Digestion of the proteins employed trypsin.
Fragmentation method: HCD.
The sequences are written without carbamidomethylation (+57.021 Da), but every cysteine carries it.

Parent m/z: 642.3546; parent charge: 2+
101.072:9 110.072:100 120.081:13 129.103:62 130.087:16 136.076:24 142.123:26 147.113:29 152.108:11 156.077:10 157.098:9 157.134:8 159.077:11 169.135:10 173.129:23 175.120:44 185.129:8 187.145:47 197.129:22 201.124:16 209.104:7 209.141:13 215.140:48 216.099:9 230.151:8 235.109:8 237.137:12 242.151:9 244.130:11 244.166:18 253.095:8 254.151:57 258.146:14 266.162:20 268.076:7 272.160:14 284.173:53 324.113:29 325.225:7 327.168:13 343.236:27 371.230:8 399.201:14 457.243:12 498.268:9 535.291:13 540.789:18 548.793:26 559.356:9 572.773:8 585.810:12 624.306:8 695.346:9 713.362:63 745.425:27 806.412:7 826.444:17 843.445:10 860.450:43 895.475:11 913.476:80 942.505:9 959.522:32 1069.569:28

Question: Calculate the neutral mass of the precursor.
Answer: 1282.695 Da, from (m/z − 1.00728) × 2.

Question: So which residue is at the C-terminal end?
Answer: Residue: lysine (K).

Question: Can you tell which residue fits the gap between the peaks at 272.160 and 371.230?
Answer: The match is valine (V): gap 99.070, residue mass 99.068.

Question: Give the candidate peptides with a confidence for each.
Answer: LTGVSISQVN(deam)HK, 0.99

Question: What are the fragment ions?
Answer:
- 101.07: immonium Q
- 110.07: immonium H
- 129.10: y1-H2O
- 130.09: y1-NH3
- 147.11: y1
- 157.10: internal GV
- 159.08: internal TG
- 173.13: internal SI-CO
- 187.15: a2
- 197.13: b2-H2O
- 201.12: internal SI
- 215.14: b2
- 216.10: internal SQ
- 244.13: internal GVS
- 244.17: a3
- 253.10: internal N(deam)H
- 254.15: b3-H2O
- 258.15: internal TGV
- 266.16: y2-H2O
- 272.16: b3
- 284.17: y2
- 343.24: a4
- 371.23: b4
- 399.20: y3
- 457.24: y8++
- 498.27: y4
- 535.29: y10++
- 585.81: y11++
- 695.35: y6-H2O
- 713.36: y6
- 826.44: y7
- 895.48: y8-H2O
- 913.48: y8
- 1069.57: y10